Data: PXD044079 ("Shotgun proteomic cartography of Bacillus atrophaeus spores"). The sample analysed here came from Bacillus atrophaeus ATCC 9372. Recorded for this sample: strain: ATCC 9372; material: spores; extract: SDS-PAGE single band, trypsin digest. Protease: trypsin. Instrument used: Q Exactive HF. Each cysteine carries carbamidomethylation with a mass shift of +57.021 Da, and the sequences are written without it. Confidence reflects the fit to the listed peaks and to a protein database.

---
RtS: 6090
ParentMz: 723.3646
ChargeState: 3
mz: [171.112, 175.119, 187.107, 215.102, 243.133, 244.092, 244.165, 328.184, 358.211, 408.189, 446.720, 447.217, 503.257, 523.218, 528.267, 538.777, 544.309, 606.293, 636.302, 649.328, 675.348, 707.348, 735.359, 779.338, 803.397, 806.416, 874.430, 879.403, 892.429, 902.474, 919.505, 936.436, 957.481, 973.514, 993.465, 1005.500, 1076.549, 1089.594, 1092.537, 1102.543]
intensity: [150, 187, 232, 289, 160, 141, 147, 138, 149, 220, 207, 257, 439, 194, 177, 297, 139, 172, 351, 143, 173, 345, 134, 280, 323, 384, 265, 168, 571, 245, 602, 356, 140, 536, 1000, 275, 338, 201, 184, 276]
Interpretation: EHHIDFLLAVGGGSVIDCTK [near certain, 99%]
Chemical formula: C95H150N26O30S
Calculated monoisotopic mass: 2167.0732 Da
Error: -0.6 ppm
Explained intensity: 51%
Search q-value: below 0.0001
Protein: YugJ (BATR1942_13530, A0ABN3ZCA4)
Measured neutral mass: 2167.072 Da
Ions assigned: y3+ = 408.189, y4+ = 523.218, y5+ = 636.302, y6+ = 735.359, y9+ = 936.436, y10+ = 993.465, y11+ = 1092.537, b6+ = 779.338, b7+ = 892.429, b7++ = 446.720, b8+ = 1005.500, b8++ = 503.257, b9+ = 1076.549, b9++ = 538.777, b7-H2O+ = 874.430, internal AV = 171.112, internal SV = 187.107, internal VID = 328.184